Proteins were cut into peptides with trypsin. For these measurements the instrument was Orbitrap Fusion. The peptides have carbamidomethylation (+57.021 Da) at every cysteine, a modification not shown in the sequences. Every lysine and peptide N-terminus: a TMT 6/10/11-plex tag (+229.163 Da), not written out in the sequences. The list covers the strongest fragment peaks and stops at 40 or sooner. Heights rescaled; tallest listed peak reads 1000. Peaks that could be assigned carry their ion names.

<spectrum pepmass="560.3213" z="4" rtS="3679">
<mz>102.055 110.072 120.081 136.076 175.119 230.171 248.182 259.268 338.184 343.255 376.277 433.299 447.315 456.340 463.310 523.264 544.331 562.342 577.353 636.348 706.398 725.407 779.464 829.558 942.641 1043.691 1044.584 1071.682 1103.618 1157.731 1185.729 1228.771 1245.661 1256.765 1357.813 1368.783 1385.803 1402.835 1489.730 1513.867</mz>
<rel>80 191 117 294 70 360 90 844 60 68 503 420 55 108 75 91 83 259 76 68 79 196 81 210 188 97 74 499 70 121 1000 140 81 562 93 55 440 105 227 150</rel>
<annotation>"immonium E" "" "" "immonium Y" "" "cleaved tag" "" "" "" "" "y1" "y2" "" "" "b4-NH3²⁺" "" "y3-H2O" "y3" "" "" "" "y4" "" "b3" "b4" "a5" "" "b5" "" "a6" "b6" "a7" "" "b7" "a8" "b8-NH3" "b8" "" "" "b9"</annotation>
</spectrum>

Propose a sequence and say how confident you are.
KLELENAEQYEGK
Assignment confidence: 98%
Other candidates: n/a

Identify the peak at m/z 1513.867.
You are looking at b9 at m/z 1513.867, which corresponds to the first 9 residues (KLELENAEQ), charge 1+.